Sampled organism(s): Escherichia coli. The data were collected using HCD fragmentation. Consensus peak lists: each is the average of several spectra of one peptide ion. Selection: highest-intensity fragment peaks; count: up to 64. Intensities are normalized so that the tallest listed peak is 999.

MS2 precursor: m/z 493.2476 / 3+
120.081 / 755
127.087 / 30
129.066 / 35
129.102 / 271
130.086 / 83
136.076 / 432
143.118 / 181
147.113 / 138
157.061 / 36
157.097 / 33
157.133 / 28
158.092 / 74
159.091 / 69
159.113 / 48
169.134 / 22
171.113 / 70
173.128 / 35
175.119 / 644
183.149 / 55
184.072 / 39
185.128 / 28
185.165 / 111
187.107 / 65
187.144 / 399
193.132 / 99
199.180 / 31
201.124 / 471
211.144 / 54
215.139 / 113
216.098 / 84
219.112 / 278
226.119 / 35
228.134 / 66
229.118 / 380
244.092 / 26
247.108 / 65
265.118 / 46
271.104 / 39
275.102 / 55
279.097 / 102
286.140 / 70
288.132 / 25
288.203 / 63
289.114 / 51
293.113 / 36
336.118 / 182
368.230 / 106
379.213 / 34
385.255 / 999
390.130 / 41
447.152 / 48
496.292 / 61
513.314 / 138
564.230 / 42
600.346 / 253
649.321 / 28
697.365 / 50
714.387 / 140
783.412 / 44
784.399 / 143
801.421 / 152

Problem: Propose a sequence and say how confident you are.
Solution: VEYDGLSNSQPLR
Assignment confidence: almost certain, 99%
Other possibilities: none

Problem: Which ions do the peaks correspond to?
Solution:
- 136.08: imm(Y)
- 143.12: internal GL-CO
- 158.09: y1-NH3
- 171.11: internal GL
- 175.12: y1
- 183.15: internal PL-CO
- 193.13: y3++
- 201.12: a2
- 211.14: internal PL
- 216.10: internal SQ
- 226.12: internal QP
- 229.12: b2
- 265.12: internal EY-CO
- 271.10: internal SNS-H2O
- 275.10: internal EY-H2O
- 279.10: internal YD
- 286.14: internal DGL
- 288.20: y2
- 289.11: internal SNS
- 293.11: internal EY
- 336.12: internal YDG
- 368.23: y3-NH3
- 385.26: y3
- 496.29: y4-NH3
- 513.31: y4
- 564.23: b5
- 600.35: y5
- 697.37: y6-NH3
- 714.39: y6
- 783.41: y7-H2O
- 784.40: y7-NH3
- 801.42: y7